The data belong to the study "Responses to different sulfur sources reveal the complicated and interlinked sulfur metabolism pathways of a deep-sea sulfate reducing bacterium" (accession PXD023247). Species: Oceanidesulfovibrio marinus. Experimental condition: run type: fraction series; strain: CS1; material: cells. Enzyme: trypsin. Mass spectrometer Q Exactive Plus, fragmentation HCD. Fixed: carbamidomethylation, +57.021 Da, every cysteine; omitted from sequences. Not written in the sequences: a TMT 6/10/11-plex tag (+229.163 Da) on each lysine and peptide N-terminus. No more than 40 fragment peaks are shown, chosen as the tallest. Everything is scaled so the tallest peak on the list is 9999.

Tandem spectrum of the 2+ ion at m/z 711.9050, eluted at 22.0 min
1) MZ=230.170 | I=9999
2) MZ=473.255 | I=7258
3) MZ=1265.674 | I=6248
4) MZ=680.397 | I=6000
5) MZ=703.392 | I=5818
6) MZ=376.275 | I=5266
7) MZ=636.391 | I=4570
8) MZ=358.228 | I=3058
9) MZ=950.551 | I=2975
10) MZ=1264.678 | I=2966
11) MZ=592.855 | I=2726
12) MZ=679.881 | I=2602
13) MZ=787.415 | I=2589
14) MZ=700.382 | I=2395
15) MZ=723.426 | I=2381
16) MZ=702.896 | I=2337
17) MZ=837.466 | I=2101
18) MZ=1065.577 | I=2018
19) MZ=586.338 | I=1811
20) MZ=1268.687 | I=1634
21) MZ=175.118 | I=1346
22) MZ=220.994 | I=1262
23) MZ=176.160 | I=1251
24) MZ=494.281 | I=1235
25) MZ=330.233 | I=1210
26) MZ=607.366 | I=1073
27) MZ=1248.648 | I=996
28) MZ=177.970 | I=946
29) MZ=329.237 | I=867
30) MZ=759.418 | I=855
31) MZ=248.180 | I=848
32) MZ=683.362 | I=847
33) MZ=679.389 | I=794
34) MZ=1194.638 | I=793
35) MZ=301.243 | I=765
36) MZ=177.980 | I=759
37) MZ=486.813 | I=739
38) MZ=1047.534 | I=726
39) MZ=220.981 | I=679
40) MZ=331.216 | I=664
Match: QDLNSPYK
Confidence: 99%
Precursor mass error: +2.4 ppm | Intensity explained: 61% | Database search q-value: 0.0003 | Residues the ladder does not order: P6-Y7
Fragment annotation: 376.275 [y1], 636.391 [y3], 723.426 [y4], 837.466 [y5], 950.551 [y6], 1065.577 [y7], 358.228 [b1], 473.255 [b2], 586.338 [b3], 700.382 [b4], 787.415 [b5], 1047.534 [b7], 683.362 [b4-NH3], 330.233 [a1], 759.418 [a5], 702.896 [prec-H2O^2], 703.392 [prec-NH3^2], 230.170 [cleaved tag]